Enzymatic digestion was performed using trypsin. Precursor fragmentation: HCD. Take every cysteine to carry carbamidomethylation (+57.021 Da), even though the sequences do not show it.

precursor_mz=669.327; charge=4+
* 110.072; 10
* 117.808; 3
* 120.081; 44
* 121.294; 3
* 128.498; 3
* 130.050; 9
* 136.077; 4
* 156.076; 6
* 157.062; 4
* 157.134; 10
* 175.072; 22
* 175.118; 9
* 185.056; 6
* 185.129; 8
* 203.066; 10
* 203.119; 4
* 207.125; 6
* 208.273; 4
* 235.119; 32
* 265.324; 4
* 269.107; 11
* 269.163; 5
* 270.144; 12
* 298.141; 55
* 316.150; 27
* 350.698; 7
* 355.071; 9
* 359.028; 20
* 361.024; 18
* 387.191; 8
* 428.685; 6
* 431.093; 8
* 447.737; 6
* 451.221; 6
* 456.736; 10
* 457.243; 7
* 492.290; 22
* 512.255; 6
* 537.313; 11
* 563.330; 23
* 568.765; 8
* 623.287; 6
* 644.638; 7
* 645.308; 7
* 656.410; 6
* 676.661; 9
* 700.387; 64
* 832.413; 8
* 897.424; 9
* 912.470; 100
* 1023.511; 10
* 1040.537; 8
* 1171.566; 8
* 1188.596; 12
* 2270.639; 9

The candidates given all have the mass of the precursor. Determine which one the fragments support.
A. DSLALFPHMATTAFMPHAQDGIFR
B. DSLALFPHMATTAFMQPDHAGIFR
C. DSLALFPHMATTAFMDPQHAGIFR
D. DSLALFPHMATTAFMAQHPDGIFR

B - DSLALFPHMATTAFMQPDHAGIFR. Count the b and y ions that match: 9 for A, 14 for B, 12 for C and 9 for D.

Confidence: 99%
Fragment ions: 110.072 = H immonium | 120.081 = F immonium | 157.134 = internal-LA-CO | 175.072 = a2 | 175.118 = y1 | 185.056 = b2-H2O | 185.129 = internal-LA | 203.066 = b2 | 207.125 = internal-PH-CO | 235.119 = internal-PH | 269.107 = internal-HM | 298.141 = b3-H2O | 316.150 = b3 | 350.698 = y6 2+ | 387.191 = b4 | 447.737 = y8-H2O 2+ | 456.736 = y8 2+ | 492.290 = y4 | 512.255 = y9-NH3 2+ | 563.330 = y5 | 676.661 = y18 3+ | 700.387 = y6 | 897.424 = y16 2+ | 912.470 = y8 | 1023.511 = y9-NH3 | 1040.537 = y9 | 1171.566 = y10